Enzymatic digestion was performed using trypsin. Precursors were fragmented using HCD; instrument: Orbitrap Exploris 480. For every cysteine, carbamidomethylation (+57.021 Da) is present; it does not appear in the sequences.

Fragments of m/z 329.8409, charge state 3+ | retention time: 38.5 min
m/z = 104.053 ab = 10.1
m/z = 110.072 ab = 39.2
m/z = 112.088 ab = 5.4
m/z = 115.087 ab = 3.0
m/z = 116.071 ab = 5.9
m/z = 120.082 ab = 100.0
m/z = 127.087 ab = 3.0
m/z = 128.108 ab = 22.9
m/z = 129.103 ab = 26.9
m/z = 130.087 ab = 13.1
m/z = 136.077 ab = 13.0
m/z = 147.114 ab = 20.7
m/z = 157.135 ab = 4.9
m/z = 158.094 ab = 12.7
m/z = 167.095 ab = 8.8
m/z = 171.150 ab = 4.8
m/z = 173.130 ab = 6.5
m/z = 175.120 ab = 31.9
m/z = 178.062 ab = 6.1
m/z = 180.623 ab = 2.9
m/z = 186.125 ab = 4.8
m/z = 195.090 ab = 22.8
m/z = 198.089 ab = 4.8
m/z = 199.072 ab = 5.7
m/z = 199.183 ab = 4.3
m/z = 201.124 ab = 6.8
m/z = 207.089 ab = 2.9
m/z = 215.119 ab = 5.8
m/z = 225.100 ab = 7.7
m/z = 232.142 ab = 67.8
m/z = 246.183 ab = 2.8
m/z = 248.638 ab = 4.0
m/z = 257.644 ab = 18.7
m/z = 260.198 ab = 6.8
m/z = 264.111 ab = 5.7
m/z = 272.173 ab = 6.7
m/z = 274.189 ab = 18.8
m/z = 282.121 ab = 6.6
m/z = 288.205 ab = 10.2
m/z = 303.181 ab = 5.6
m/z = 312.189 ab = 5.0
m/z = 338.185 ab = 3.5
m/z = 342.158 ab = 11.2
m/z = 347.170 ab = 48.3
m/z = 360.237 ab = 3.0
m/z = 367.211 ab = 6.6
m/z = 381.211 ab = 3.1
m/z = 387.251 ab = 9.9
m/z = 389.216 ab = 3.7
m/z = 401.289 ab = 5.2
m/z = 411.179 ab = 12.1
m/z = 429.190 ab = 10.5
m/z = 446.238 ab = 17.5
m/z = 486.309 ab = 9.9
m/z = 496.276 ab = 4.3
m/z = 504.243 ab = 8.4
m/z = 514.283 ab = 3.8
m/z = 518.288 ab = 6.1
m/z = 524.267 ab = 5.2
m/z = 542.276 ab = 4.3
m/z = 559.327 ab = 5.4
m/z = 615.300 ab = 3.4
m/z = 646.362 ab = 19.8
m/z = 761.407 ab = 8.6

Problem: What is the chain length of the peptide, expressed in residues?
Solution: The peptide has 9 residues.

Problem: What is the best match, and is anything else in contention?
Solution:
- FGHSIVDGR - 99%

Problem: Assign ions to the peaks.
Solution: 110.072: immonium H; 112.088: immonium R-NH3; 120.082: immonium F; 158.094: y1-NH3; 167.095: int(GH-CO); 173.130: int(SI-CO); 175.120: y1; 195.090: int(GH); 201.124: int(SI); 207.089: int(HS-H2O); 215.119: y2-NH3; 225.100: int(HS); 232.142: y2; 264.111: int(GHS-H2O); 282.121: int(GHS); 338.185: int(HSI); 342.158: b3; 347.170: y3; 411.179: b4-H2O; 429.190: b4; 446.238: y4; 514.283: a5; 524.267: b5-H2O; 542.276: b5; 559.327: y5; 646.362: y6

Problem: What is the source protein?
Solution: Chorion peroxidase (Bm-pxt, A0A348B065), residues 534 to 542.

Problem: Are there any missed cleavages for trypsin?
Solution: None.

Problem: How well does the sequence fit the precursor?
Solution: Calculation gives m/z 329.8384, hence an error of +7.6 ppm.

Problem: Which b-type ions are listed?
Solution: b3, b4 and b5.